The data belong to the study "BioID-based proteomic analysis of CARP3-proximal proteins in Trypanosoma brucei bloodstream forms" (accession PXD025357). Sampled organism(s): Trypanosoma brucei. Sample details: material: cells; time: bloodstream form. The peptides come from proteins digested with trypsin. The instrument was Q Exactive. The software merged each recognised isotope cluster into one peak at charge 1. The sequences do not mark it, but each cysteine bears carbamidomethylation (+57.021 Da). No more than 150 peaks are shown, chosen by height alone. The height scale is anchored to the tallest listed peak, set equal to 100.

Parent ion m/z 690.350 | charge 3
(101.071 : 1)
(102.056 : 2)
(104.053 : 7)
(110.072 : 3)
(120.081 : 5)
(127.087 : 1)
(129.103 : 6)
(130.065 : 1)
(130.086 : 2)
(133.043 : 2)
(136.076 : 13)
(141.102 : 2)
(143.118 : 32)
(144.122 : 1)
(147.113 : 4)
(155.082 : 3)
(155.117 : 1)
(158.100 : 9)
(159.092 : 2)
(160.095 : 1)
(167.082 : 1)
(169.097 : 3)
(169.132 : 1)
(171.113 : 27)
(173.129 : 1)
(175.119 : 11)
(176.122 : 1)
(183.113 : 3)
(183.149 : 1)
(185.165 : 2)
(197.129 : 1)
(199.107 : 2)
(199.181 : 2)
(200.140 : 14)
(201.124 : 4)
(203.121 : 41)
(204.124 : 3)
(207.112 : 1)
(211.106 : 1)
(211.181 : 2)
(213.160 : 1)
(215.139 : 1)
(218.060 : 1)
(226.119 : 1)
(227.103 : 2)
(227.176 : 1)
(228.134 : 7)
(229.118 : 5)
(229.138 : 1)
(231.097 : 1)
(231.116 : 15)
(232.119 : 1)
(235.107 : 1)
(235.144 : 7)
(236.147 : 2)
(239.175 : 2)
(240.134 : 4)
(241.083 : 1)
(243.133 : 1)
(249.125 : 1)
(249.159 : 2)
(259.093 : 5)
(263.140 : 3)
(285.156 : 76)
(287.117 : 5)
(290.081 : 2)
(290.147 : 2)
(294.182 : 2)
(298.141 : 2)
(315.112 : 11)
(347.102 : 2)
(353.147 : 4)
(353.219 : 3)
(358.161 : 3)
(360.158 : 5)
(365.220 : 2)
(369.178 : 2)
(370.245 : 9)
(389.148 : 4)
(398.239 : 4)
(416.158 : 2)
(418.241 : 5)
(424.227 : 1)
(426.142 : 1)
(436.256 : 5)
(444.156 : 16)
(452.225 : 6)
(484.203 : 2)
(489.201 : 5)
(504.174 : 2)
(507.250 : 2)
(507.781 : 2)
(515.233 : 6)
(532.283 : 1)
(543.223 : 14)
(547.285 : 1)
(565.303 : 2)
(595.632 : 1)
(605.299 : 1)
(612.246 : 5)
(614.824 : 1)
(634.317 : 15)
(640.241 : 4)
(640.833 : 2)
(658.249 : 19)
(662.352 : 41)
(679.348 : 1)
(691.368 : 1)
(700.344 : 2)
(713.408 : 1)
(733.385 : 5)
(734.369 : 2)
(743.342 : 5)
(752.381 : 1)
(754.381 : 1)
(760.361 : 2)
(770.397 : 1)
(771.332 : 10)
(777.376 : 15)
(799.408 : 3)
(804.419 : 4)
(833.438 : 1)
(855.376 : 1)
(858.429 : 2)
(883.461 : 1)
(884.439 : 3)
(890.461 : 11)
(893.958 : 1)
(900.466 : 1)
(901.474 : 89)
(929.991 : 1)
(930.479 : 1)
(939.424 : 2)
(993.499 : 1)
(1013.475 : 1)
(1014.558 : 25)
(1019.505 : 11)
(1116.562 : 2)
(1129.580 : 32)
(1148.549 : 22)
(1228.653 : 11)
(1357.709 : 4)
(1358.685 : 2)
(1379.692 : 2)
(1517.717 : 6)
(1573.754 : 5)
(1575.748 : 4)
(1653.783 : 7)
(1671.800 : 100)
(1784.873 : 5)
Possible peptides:
  GINLPGCEVDLPAVSEKDR - 99%
Mods: only the fixed ones; Monoisotopic mass: 2068.0259 Da; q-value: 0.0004; Precursor neutral mass: 2068.028 Da
Peak assignments: 102.056 = imm E, 127.087 = int. PG-CO, 133.043 = imm C(cam), 141.102 = int. PA-CO, 143.118 = a2, 144.122 = a2 isotope, 155.082 = int. PG, 169.097 = int. PA, 171.113 = b2, 175.119 = y1, 176.122 = y1 isotope, 200.140 = int. IN-CO, 201.124 = int. EV-CO, 211.106 = int. EV-H2O, 218.060 = int. GC, 228.134 = int. IN, 229.118 = int. EV, 229.138 = int. IN isotope, 285.156 = b3, 290.081 = int. CE, 290.147 = y2, 315.112 = int. PGC, 347.102 = int. GCE, 370.245 = a4, 389.148 = int. CEV, 398.239 = b4, 418.241 = y3, 444.156 = int. PGCE, 504.174 = int. CEVD, 507.781 = y9(2+), 543.223 = int. PGCEV, 547.285 = y4, 565.303 = y10(2+), 595.632 = y16(3+), 614.824 = y11(2+), 634.317 = y5, 658.249 = int. PGCEVD, 679.348 = y12(2+), 733.385 = y6, 804.419 = y7, 883.461 = y8-H2O, 884.439 = y8-NH3, 890.461 = b17(2+), 901.474 = y8, 1014.558 = y9, 1129.580 = y10, 1228.653 = y11, 1357.709 = y12, 1517.717 = y13, 1653.783 = y15-H2O, 1671.800 = y15, 1784.873 = y16